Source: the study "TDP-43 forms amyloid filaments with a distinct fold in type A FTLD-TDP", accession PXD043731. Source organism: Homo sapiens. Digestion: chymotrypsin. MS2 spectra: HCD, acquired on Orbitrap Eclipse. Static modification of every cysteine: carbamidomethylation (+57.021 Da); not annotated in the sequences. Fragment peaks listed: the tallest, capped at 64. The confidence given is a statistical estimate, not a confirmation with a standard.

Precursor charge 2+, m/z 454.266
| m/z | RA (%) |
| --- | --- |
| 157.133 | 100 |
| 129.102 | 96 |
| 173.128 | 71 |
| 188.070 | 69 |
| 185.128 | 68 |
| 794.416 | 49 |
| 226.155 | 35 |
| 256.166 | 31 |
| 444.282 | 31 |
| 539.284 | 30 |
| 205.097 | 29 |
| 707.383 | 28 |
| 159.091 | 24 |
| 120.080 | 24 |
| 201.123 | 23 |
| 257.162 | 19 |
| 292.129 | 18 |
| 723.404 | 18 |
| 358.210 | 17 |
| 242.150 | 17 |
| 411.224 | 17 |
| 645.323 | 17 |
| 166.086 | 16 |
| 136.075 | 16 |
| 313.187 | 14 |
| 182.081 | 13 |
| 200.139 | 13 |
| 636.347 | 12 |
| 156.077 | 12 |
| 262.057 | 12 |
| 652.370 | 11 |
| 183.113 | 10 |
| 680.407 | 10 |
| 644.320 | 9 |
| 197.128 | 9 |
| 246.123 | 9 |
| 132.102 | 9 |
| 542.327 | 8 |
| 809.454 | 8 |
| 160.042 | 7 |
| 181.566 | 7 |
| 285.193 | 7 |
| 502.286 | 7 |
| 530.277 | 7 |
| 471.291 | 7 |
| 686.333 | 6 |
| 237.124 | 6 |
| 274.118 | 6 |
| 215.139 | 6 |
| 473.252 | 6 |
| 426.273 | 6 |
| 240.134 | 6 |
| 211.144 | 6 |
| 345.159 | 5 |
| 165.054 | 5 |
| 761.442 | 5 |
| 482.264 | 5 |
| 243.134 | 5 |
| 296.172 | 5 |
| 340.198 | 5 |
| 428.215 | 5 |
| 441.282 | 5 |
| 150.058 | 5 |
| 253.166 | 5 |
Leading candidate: ALAIGAKTY (0.99)
Modified residues: none | Monoisotopic mass: 906.5175 Da | Explained intensity: 33% | Bonds covered: 6 of 8 | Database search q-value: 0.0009 | Protein: Multifunctional protein CAD (CAD, P27708) | Position in protein: 259-267 | Taxon: Homo sapiens
Marked peaks: a2 at 157.13 | b2 at 185.13 | b3 at 256.17 | y5 at 539.28 | GAK internal at 257.16 | y7 at 723.40 | GAKT internal at 358.21 | AIG internal at 242.15 | y3 at 411.22 | imm. Y at 136.08 | AIGA internal at 313.19 | y1 at 182.08 | y6 at 652.37 | b5 at 426.27 | y4 at 482.26